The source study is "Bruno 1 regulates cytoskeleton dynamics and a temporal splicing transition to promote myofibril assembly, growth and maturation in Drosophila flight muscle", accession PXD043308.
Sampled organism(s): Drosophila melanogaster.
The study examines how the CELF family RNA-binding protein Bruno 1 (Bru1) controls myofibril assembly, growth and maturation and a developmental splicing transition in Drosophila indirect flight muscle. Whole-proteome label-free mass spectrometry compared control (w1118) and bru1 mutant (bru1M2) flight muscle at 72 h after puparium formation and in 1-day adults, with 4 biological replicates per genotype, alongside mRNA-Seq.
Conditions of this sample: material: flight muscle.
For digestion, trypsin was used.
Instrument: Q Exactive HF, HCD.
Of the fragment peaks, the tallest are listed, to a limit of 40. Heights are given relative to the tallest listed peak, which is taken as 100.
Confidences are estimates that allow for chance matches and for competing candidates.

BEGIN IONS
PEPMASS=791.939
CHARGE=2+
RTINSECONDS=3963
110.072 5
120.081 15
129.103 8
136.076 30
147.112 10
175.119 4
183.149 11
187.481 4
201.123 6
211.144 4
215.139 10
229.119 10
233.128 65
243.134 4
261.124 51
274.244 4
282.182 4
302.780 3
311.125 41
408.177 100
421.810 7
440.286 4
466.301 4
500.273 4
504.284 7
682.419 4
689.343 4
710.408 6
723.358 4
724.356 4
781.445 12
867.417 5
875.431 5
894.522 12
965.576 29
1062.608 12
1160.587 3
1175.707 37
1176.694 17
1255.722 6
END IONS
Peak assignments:
136.076: Imm-Y
183.149: internal PI-28
211.144: internal PI
215.139: internal LE-28
233.128: internal PY-28
243.134: internal LE
261.124: internal PY
282.182: internal PIA
311.125: y2
408.177: y3
466.301: internal PIALA
500.273: b4
689.343: y6
710.408: b6
781.445: b7
894.522: b8
965.576: b9
1062.608: b10
1175.707: b11
1255.722: b12-17
Call: KLEEPIALAPIPYE [99%]
Theoretical neutral mass: 1581.8654 Da; Explained intensity: 78%; Cleavages seen: 8 of 13; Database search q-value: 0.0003; Source protein: Large ribosomal subunit protein eL21 (RpL21, Q9V9M7); Residues: 143-156; Species: Drosophila melanogaster; Order not fixed by the main ion series: K1-E4, P5-I6, Y13-E14